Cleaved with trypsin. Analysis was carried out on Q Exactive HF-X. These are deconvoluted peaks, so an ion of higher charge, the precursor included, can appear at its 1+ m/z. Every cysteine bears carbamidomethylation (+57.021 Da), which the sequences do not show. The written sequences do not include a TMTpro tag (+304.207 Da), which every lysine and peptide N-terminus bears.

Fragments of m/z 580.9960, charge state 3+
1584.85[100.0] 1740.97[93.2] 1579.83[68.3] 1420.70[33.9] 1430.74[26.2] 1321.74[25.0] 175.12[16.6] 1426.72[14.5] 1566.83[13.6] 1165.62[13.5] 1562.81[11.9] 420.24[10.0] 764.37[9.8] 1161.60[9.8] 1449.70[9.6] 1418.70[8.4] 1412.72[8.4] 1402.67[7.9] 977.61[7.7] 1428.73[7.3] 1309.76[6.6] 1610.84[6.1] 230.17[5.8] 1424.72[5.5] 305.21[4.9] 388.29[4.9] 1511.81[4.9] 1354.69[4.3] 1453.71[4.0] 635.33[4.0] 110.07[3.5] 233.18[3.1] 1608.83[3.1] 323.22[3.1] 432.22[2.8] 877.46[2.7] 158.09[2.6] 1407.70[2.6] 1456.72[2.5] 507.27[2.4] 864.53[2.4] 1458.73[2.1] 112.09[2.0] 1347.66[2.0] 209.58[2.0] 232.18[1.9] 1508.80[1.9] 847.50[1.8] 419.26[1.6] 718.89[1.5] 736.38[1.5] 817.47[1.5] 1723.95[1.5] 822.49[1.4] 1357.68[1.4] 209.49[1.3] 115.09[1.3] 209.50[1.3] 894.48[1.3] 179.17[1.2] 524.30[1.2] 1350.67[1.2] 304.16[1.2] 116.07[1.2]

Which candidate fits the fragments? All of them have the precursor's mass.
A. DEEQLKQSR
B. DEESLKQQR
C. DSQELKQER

C, which is DSQELKQER. Looking at matched b and y ions, we get 3 for A, 3 for B and 12 for C.

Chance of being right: 99%
Assignments: parent+ at 1740.97; y8+ at 1321.74; y1+ at 175.12; b1+ at 420.24; b4+ at 764.37; y5+ at 977.61; b6+ at 1309.76; whole tag at 305.21; b3+ at 635.33; y3+ at 432.22; b5+ at 877.46; y1-NH3+ at 158.09; b2+ at 507.27; y4+ at 864.53; imm(R-NH3) at 112.09; y4-NH3+ at 847.50; a4+ at 736.38; y2+ at 304.16